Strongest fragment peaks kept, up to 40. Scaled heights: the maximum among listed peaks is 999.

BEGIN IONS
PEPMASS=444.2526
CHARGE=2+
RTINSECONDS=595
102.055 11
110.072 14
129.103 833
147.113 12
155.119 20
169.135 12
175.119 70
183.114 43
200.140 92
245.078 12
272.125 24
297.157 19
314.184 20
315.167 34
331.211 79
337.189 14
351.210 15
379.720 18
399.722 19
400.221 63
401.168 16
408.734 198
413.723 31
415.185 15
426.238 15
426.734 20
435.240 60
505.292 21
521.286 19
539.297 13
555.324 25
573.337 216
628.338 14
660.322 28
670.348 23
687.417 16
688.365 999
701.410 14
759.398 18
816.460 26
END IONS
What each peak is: 688.365: y6 | 573.337: y5 | 408.734: y7++ | 200.140: b2 | 331.211: y3 | 175.119: y1 | 400.221: y7-NH3++ | 183.114: b2-NH3 | 315.167: b3 | 816.460: y7 | 555.324: y5-H2O | 670.348: y6-H2O | 314.184: y3-NH3 | 297.157: b3-H2O | 415.185: DELG internal | 245.078: DE internal | 102.055: imm(E)
Sequence: AKDELGVR
Conf.: very high, 99%
Molecular formula: C37H66N12O13; Calculated mass: 886.4872 Da; Mass error: +3.8 ppm; Bonds covered: 5 of 7; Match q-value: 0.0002; Measured neutral mass: 886.491 Da; Order taken from the database: E4-L5, G6-V7

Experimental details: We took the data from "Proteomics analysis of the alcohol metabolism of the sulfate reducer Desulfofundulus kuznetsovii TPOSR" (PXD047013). Sample source (organism): Desulfofundulus sp. TPOSR. Sample details: strain: TPOSR (DSM 110707); genome: GCF_011393055.1; material: cells; treatment: lactate (20 mM) as electron donor; time: mid-exponential phase. Proteins were cut into peptides with trypsin. Acquisition: HCD on Orbitrap Exploris 480.